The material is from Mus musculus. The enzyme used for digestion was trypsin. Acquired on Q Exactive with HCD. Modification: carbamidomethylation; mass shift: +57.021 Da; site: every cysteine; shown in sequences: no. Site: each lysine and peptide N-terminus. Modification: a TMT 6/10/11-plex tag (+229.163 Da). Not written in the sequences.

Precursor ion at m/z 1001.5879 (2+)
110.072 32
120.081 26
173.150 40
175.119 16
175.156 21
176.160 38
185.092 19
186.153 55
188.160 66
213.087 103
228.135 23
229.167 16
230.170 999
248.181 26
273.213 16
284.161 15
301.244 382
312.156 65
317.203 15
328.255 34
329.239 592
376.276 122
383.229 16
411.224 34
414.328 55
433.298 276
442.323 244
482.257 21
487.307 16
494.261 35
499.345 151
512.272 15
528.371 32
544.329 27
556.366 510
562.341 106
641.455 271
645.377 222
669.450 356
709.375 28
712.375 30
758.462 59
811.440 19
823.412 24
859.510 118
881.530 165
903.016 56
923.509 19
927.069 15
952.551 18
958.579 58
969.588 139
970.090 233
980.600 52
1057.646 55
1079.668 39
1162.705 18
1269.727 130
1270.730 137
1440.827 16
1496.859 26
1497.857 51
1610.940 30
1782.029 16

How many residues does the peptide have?
Residue count: 15.

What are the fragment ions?
  185.092 internal PD-CO
  213.087 internal PD
  228.135 internal IGG
  230.170 tag ion
  301.244 a1
  312.156 internal PDV
  329.239 b1
  376.276 y1
  411.224 internal PDVV
  414.328 a2
  433.298 y2
  442.323 b2
  499.345 b3
  512.272 internal PDVVT
  528.371 a4
  544.329 y3-H2O
  556.366 b4
  562.341 y3
  641.455 a5
  645.377 y4-CH4SO
  669.450 b5
  709.375 y4
  758.462 y5-CH4SO
  859.510 y6-CH4SO
  881.530 b7
  923.509 y6
  958.579 y7-CH4SO
  969.588 precursor-CH4SO(2+)
  970.090 precursor-CH4SO(2+) iso1
  980.600 b8
  1057.646 y8-CH4SO
  1079.668 b9
  1162.705 b10-H2O
  1269.727 y10-CH4SO
  1270.730 y10-CH4SO iso1
  1440.827 b12
  1496.859 y13-CH4SO

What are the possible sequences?
VIGGLPDVVTIM(+15.99)EGK, near certain